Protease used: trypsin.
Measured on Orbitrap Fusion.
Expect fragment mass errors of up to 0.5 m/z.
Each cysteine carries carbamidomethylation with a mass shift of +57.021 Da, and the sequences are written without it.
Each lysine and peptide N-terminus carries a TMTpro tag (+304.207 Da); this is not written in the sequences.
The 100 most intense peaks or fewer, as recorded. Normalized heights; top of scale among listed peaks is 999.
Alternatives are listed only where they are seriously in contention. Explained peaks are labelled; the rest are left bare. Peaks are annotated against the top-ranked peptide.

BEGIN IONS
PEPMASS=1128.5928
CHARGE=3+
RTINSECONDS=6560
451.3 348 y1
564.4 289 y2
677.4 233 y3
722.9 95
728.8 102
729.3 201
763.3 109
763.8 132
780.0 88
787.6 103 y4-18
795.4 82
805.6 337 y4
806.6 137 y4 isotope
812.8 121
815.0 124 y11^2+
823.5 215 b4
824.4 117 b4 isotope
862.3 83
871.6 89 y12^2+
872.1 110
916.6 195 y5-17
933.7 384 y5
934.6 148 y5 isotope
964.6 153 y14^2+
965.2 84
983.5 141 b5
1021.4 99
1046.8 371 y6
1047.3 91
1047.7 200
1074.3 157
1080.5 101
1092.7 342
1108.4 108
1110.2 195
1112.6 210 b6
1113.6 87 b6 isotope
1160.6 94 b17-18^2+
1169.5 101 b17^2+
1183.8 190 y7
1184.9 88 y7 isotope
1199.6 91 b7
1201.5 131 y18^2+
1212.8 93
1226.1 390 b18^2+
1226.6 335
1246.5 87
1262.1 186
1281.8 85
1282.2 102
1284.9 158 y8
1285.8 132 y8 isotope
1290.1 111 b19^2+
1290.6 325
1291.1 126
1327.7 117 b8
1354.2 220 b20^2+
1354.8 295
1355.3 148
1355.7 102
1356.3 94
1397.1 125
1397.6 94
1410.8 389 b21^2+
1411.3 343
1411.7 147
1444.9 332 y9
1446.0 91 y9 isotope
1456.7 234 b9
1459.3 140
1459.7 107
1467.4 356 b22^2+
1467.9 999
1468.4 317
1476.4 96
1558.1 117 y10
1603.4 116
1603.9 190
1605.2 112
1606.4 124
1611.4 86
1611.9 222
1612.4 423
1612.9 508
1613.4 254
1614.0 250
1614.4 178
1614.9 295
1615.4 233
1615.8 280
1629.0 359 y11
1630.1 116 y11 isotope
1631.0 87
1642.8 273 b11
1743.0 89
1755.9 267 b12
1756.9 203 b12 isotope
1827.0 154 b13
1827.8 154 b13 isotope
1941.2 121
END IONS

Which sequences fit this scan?
EQNFCESQESVIALCTHLQQLIK
Reliability: 0.99

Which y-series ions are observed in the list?
y1, y2, y3, y4, y5, y6, y7, y8, y9, y10, y11, y12, y14 and y18.